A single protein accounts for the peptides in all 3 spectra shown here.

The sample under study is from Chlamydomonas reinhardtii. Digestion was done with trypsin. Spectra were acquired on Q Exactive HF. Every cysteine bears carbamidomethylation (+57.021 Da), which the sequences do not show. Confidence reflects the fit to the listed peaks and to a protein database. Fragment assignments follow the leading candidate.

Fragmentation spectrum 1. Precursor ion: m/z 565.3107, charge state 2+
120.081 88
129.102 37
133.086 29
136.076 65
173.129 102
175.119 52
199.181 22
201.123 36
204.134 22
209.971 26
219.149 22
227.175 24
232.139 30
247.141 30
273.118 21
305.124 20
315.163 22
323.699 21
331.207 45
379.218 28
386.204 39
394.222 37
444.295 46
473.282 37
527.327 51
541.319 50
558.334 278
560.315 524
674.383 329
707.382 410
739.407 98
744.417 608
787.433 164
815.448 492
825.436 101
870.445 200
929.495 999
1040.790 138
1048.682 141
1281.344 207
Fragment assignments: 929.495: y8 | 744.417: y6 | 815.448: y7 | 558.334: y5 | 173.129: a2 | 175.119: y1 | 541.319: y5-NH3 | 444.295: y4 | 331.207: y3 | 386.204: b4 | 201.123: b2 | 232.139: y2 | 315.163: b3
Proposed peptides: {"SLNAWNLVGR": "99%"}

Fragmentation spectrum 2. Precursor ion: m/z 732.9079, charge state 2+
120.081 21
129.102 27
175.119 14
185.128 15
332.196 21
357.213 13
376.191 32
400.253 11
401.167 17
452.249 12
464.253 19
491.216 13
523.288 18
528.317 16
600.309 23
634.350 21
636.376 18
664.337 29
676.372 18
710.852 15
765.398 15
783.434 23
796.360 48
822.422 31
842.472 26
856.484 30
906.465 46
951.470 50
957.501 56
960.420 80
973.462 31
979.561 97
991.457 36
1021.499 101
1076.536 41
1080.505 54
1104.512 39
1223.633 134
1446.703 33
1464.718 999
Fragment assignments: 1223.633: y11 | 979.561: y9 | 129.102: y1-H2O | 783.434: y7 | 120.081: imm F | 676.372: y12++ | 636.376: y6 | 523.288: y5 | 357.213: b3 | 452.249: y4
Proposed peptides: {"LKDEPVFLAFASK": "99%"}

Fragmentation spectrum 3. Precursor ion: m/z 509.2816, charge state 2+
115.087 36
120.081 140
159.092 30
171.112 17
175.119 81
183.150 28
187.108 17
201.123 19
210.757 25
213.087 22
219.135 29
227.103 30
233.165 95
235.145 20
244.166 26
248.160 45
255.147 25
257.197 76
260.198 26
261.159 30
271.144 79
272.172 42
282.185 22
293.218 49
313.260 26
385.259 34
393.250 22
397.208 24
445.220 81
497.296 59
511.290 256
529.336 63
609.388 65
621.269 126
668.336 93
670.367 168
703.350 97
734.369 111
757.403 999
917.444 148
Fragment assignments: 757.403: y7 | 670.367: y6 | 120.081: imm F | 233.165: a2 | 175.119: y1 | 272.172: y2 | 385.259: y3 | 261.159: b2 | 255.147: y2-NH3 | 201.123: int(LS)
Proposed peptides: {"FLSGPMLPR": "99%"}

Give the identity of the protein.
Eukaryotic translation initiation factor 3 subunit C (CHLRE_04g217550v5, A0A2K3DTD5).

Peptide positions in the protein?
FLSGPMLPR (127-135), LKDEPVFLAFASK (390-402), SLNAWNLVGR (707-716).

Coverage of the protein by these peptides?
Coverage: 32 of 1198 residues, 3%.